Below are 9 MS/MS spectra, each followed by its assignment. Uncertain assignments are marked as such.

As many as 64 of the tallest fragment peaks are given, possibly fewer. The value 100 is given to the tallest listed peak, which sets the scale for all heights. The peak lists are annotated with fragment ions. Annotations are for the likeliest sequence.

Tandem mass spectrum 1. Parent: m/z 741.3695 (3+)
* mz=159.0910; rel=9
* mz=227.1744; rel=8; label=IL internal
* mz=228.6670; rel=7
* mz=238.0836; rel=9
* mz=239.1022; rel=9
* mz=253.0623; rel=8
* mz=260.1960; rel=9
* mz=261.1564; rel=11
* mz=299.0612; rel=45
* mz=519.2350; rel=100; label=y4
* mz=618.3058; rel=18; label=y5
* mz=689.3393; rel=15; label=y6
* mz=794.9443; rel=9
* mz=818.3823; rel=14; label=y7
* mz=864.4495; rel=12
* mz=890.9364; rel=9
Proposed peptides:
1) AVNQILTFLEGSMEAVPC(+57.02)SR (prob. 60%)

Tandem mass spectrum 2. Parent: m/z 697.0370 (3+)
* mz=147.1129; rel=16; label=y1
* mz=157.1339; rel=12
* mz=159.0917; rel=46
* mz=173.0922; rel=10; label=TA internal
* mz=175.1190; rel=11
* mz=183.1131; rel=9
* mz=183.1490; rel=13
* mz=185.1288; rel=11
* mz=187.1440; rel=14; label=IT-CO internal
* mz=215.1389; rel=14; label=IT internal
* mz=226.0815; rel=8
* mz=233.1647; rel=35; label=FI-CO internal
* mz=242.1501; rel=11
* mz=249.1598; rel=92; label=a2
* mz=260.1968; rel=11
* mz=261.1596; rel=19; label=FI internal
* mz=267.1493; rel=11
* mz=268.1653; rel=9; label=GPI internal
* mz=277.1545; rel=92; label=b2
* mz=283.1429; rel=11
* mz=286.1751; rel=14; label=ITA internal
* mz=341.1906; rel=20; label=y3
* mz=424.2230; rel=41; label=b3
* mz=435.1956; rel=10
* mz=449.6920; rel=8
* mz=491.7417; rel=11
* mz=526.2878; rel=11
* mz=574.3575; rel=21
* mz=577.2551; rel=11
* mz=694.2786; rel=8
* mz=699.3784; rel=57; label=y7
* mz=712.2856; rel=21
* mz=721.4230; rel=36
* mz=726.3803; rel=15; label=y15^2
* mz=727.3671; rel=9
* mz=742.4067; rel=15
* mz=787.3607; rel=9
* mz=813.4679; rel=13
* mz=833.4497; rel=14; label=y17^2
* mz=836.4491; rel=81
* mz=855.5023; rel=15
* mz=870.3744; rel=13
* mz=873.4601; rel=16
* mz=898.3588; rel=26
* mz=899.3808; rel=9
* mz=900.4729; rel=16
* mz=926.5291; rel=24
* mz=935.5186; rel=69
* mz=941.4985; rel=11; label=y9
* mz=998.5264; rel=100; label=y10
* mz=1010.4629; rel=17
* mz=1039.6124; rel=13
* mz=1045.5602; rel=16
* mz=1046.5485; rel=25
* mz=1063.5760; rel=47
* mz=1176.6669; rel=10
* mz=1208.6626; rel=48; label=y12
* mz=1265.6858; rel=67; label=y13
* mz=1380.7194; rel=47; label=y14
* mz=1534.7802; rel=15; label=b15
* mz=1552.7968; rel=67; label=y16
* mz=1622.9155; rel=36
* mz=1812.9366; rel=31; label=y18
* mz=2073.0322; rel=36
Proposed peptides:
1) LYFITADGPIGELGSTIGHK (prob. 99%)
Mass error: +0.0 ppm | Intensity explained: 51% | Protein: alpha-L-fucosidase (NEMVEDRAFT_v1g203311, A7RWS4) | Taxon: Nematostella vectensis

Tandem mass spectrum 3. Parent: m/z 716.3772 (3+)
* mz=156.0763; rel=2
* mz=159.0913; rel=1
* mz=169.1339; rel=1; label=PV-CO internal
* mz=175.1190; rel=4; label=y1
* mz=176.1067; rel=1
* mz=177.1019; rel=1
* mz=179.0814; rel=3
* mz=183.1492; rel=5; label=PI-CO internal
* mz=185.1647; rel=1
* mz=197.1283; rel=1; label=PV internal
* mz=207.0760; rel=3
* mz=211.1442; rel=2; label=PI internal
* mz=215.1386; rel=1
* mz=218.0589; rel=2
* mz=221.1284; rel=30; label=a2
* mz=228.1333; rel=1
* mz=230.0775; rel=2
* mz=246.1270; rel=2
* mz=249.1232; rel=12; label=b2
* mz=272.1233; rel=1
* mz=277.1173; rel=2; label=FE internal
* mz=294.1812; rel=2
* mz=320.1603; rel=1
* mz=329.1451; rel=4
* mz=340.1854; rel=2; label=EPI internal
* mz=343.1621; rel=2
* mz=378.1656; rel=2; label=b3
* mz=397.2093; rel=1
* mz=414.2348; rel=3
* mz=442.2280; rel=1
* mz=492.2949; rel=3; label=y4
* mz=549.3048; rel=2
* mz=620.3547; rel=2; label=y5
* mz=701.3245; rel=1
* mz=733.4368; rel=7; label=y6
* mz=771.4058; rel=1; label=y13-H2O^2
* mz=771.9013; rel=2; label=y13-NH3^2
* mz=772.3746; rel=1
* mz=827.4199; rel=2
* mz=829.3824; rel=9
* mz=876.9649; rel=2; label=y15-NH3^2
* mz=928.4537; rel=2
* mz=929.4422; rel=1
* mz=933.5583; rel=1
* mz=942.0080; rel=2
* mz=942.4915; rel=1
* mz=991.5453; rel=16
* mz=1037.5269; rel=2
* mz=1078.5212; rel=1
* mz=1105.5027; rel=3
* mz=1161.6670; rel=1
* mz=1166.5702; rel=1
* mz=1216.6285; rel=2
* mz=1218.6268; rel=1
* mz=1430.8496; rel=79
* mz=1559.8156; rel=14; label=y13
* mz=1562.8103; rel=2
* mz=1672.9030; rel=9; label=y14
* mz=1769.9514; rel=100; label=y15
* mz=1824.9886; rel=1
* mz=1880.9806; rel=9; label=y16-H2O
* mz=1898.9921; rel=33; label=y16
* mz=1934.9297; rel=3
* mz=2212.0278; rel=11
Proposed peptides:
1) TFEPIEPVRETDIQGFLR (prob. 90%)
Mass error: +1.8 ppm | Intensity explained: 57% | Protein: Nuclear pore protein (NEMVEDRAFT_v1g242660, A7S3U8) | Taxon: Nematostella vectensis

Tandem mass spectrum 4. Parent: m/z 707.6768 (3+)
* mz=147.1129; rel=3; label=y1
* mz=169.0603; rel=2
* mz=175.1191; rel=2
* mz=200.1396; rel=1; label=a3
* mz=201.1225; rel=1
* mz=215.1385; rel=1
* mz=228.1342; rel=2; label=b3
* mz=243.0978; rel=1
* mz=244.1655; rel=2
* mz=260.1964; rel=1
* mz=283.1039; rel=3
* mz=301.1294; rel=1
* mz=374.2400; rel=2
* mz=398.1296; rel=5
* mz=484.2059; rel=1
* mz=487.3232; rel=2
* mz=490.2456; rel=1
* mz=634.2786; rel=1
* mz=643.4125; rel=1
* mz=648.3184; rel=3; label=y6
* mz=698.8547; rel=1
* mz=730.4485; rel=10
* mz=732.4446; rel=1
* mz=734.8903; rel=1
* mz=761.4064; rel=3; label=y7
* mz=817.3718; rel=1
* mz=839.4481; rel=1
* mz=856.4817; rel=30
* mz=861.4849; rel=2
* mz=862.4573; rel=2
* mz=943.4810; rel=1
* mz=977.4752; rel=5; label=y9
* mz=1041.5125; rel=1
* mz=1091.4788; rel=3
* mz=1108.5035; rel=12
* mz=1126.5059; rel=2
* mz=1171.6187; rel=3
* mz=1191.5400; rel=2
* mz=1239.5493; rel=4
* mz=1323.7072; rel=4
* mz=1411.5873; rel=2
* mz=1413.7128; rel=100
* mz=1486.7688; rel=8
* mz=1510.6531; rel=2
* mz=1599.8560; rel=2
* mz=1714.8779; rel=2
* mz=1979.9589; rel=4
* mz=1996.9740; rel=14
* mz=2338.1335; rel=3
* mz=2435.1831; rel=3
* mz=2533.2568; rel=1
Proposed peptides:
1) GGINLQTTC(+57.02)AQSELDTDAVK (prob. 90%)
Mass error: +1.4 ppm | Intensity explained: 6% | Protein: Developmentally-regulated GTP-binding protein 1 (NEMVEDRAFT_v1g208563, A7S8U7) | Taxon: Nematostella vectensis

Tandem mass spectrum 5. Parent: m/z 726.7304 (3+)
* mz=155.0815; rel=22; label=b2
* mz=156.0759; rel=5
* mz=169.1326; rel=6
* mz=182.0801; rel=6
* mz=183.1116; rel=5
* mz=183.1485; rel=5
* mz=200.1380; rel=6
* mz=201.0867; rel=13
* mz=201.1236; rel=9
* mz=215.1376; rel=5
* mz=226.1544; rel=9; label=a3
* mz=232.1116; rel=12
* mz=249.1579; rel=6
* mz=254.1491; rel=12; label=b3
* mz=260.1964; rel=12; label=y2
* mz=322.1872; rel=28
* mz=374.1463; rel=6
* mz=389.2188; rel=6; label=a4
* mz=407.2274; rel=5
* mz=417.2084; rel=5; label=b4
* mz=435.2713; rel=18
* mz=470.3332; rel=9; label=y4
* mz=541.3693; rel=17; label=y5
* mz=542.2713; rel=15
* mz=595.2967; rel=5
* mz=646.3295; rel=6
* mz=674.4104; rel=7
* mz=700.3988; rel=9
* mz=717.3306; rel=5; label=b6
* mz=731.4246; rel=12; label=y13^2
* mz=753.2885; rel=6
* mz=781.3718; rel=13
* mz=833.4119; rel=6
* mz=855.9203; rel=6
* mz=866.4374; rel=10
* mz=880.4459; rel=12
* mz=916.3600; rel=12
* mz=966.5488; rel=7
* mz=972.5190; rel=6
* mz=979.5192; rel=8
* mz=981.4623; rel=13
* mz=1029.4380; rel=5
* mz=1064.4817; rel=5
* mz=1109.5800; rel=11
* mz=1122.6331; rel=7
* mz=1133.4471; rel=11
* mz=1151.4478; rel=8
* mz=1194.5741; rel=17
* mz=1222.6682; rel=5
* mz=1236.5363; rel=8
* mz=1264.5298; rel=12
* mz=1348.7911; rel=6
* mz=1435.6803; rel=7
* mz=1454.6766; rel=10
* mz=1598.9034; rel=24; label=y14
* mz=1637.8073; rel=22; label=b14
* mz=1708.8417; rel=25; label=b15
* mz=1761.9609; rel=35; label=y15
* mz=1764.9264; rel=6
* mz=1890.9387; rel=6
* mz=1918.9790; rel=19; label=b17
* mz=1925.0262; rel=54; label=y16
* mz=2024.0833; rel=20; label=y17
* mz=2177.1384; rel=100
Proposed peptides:
1) GPVYYHNPRPVIEDAPLLK (prob. 99%)
Mass error: +2.8 ppm | Intensity explained: 38%

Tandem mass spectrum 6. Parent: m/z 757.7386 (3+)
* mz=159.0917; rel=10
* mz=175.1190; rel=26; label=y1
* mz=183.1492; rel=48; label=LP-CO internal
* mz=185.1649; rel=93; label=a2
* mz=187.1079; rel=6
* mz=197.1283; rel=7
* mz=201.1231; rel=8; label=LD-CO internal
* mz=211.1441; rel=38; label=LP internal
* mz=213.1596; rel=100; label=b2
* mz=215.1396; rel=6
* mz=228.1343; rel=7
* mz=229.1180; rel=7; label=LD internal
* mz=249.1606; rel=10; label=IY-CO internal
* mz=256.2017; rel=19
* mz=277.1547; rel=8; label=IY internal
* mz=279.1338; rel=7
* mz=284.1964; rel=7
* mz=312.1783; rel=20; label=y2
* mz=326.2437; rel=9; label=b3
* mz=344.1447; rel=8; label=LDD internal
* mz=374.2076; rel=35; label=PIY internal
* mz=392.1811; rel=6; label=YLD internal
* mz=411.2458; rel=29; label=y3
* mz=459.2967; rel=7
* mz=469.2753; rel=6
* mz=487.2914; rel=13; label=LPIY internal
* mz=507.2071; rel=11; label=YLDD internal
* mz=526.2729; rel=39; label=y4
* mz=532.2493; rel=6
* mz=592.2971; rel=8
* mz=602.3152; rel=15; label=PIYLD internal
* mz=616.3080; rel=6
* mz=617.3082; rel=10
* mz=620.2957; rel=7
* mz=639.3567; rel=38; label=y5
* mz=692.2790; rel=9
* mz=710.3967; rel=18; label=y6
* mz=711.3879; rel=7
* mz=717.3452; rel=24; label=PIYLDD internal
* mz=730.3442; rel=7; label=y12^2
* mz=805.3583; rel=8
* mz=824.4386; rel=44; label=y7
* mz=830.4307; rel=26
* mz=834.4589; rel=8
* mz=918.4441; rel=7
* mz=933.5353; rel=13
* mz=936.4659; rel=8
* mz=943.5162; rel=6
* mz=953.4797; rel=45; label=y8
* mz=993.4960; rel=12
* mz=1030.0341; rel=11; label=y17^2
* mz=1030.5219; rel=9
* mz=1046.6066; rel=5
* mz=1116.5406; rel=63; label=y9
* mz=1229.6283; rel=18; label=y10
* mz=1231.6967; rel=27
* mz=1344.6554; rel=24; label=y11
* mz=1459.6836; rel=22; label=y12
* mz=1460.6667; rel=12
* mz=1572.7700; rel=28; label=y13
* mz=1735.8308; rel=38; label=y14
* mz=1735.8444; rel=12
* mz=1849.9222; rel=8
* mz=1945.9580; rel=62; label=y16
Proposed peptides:
1) VILPIYLDDLYENALDVHR (prob. 99%)
Mass error: -0.3 ppm | Intensity explained: 77% | Protein: WASH complex subunit 4 (NEMVEDRAFT_v1g182990, A7RX82) | Taxon: Nematostella vectensis

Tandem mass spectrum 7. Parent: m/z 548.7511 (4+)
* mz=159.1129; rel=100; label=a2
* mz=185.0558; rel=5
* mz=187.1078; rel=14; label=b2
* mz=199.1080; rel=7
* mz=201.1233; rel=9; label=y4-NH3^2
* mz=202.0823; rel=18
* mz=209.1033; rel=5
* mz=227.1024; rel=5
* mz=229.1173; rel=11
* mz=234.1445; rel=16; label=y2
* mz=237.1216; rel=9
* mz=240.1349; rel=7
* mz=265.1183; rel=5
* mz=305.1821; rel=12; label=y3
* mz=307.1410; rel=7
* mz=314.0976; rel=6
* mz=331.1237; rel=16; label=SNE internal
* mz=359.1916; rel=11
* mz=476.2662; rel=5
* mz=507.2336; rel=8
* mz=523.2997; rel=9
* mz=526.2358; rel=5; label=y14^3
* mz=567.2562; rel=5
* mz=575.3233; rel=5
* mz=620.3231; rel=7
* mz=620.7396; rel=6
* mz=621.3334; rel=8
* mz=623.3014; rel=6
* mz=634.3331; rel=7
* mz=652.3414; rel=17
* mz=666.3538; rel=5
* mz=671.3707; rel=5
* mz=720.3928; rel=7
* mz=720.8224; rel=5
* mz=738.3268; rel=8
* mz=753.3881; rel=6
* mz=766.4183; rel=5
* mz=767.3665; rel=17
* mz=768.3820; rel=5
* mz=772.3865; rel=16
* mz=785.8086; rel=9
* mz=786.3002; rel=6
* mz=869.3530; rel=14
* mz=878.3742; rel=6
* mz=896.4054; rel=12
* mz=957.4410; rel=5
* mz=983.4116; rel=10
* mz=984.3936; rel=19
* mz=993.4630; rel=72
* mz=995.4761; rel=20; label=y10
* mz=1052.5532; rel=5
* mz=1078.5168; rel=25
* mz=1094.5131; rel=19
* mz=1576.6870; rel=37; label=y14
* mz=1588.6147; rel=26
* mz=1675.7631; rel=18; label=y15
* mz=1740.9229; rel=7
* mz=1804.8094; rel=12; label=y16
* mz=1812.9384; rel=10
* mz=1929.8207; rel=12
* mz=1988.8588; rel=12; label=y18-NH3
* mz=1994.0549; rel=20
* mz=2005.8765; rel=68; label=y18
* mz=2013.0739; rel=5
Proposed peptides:
1) SVSNEVHC(+57.02)FHGGDFSNIASK (prob. 90%)
Mass error: +0.0 ppm | Intensity explained: 39% | Protein: Eukaryotic translation initiation factor 2A (NEMVEDRAFT_v1g243561, A7S8G4) | Taxon: Nematostella vectensis

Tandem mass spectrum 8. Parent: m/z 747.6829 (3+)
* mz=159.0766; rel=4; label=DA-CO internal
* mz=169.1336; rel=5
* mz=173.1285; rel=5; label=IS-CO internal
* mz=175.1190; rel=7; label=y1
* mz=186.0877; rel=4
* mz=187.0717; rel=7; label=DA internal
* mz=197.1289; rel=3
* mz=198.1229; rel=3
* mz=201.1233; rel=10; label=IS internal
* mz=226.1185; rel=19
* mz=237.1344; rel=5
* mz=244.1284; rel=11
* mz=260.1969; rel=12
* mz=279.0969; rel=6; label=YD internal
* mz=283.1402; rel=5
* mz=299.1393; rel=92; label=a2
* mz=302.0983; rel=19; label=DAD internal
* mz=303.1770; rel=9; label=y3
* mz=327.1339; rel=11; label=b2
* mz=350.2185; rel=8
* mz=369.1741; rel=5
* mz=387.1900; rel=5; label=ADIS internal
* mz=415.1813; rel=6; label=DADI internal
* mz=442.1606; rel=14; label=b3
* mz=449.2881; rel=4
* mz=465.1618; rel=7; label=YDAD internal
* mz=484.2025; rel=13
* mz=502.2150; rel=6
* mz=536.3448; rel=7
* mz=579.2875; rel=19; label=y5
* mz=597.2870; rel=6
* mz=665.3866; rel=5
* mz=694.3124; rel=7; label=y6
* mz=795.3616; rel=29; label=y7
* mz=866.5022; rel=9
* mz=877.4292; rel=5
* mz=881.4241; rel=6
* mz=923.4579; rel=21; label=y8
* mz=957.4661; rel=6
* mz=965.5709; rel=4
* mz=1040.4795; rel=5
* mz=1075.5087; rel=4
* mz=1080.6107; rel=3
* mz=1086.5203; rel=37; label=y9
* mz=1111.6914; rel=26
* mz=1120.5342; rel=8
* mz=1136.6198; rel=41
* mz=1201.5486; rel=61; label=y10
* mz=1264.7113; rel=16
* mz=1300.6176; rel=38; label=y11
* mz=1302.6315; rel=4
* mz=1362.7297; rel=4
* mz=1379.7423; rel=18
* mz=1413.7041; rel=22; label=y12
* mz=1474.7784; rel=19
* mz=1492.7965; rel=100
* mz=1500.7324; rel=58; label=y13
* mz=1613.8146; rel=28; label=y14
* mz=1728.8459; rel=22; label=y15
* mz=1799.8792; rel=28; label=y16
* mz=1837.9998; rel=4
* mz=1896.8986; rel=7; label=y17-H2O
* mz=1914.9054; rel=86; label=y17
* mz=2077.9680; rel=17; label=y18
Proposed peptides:
1) YYDADISLVDYKTDFEGAR (prob. 99%)
Mass error: -0.2 ppm | Intensity explained: 63% | Protein: Serpin domain-containing protein (NEMVEDRAFT_v1g122048, A7SKW7) | Taxon: Nematostella vectensis

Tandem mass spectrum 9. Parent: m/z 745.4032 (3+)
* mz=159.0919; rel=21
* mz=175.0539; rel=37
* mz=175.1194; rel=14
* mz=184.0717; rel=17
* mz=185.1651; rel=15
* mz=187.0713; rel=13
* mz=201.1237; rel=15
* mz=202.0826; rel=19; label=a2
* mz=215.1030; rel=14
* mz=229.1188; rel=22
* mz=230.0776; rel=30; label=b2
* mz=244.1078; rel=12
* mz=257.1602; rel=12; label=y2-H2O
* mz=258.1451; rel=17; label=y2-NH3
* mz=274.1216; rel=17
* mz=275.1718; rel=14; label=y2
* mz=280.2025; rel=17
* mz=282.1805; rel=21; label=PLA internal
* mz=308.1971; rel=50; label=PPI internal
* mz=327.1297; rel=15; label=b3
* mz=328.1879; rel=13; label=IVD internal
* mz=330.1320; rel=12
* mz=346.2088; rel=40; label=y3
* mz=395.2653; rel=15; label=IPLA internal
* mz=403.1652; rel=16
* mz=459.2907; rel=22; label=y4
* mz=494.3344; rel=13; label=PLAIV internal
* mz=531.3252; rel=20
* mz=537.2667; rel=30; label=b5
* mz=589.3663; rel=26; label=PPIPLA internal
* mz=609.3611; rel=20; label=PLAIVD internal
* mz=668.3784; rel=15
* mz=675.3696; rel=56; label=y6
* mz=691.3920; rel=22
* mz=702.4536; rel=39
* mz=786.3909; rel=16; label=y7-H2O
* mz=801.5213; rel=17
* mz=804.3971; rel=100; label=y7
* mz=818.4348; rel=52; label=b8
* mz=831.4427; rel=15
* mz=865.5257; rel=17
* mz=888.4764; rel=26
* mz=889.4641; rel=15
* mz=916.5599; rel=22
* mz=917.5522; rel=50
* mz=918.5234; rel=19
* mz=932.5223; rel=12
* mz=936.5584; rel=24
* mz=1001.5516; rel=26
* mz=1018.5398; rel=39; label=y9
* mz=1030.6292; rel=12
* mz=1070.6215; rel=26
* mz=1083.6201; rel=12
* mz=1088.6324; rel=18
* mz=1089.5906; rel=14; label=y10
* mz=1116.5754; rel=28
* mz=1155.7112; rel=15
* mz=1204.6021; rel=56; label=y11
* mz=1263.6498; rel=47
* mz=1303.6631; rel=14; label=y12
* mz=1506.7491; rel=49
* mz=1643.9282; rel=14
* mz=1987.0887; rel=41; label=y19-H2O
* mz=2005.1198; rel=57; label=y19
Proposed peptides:
1) NDPPIPLAIVDATIESELAQK (prob. 99%)
Mass error: +1.6 ppm | Intensity explained: 50% | Protein: Protein disulfide-isomerase (NEMVEDRAFT_v1g193399, A7STM8) | Taxon: Nematostella vectensis

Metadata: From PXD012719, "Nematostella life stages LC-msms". The sample material stems from Nematostella vectensis. Proteolysis: trypsin. MS used: Q Exactive. Charge deconvolution was applied to those fragments whose charge was readable.